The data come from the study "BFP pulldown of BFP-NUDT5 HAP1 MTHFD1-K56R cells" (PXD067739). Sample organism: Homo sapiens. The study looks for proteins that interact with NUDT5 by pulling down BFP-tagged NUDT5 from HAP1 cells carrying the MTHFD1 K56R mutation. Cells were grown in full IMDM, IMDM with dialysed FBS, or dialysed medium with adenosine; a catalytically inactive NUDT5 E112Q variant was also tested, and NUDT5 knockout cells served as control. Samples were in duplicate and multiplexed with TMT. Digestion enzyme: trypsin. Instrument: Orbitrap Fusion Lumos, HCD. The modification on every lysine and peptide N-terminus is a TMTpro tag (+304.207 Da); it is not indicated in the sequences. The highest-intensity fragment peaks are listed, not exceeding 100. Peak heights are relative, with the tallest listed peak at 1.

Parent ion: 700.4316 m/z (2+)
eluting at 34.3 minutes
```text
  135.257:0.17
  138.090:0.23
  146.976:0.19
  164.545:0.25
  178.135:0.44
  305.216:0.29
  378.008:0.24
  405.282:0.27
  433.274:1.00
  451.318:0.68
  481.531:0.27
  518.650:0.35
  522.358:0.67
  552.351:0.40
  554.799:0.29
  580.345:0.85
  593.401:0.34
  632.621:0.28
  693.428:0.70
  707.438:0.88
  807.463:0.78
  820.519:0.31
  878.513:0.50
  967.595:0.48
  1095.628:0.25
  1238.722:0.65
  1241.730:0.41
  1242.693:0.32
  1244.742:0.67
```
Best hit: QFINAAK
Confidence: 0.99
Alternatives: none in contention
Modifications: only the fixed ones
Elemental formula: C52[13C]14H108N12[15N]4O16
Precursor error: +0.4 ppm
Backbone bonds with an ion: 6 of 6
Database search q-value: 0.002
Peptide ends: one end was not made by the enzyme
Labelled peaks: {"451.318": "y1", "522.358": "y2", "593.401": "y3", "707.438": "y4", "820.519": "y5", "967.595": "y6", "433.274": "b1", "580.345": "b2", "693.428": "b3", "807.463": "b4", "878.513": "b5", "405.282": "a1", "552.351": "a2", "305.216": "cleaved tag"}